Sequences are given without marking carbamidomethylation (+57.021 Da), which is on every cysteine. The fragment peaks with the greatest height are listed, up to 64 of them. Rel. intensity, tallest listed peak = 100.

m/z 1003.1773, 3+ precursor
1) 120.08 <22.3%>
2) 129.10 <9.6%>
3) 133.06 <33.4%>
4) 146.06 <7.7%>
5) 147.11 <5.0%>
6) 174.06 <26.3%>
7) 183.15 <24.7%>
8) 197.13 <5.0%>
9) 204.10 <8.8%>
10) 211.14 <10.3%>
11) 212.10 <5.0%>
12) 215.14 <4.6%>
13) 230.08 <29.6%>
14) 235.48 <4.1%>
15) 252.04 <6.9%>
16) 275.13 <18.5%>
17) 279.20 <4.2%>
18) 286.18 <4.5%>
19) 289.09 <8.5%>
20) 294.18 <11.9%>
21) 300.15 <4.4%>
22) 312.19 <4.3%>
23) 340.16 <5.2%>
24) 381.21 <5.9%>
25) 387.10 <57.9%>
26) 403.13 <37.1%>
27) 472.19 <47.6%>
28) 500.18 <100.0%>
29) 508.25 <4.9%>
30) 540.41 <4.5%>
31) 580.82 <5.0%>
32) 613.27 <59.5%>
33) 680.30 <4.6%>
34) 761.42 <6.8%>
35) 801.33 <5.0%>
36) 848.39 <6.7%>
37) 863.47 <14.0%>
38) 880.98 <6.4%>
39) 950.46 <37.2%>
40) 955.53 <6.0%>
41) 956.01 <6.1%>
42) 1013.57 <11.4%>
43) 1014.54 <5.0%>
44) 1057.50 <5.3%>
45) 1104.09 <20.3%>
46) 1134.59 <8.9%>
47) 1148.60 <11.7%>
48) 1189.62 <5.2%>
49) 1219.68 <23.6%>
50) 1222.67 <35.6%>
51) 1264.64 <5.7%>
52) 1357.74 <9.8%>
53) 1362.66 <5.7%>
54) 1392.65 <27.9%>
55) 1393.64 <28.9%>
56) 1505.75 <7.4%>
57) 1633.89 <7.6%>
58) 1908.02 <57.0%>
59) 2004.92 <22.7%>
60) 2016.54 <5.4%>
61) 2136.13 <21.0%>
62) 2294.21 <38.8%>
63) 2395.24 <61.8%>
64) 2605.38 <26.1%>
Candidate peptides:
1. (+42.01)-MDNPLTSAEVFQLNSVSGGLRPGTISFK: 0.99
Calculated mass: 3006.5121 Da | Error: -0.7 ppm | Intensity explained: 61% | Cleavages seen: 14 of 27 | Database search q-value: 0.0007 | Organism: Trypanosoma brucei
Fragment annotation: 147.11 y1 | 294.18 y2 | 381.21 y3 | 1219.68 y12 | 880.98 y17++ | 1908.02 y18 | 2136.13 y20 | 1104.09 y21++ | 2294.21 y22 | 2395.24 y23 | 2605.38 y25 | 174.06 b1 | 289.09 b2 | 403.13 b3 | 500.18 b4 | 613.27 b5 | 801.33 b7 | 129.10 y1-H2O | 1189.62 y23-NH3++ | 146.06 a1 | 472.19 a4 | 183.15 internal PL-CO | 197.13 internal LT-H2O | 211.14 internal PL | 212.10 internal NP | 215.14 internal LT | 230.08 internal DN | 300.15 internal AEV | 120.08 F immonium

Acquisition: Sample organism: Trypanosoma brucei. The sample: material: cells; time: bloodstream form. Proteolysis was carried out with trypsin. The experiment used Q Exactive as its mass spectrometer. Fragment m/z values are singly charged equivalents where a charge could be assigned, and as recorded otherwise.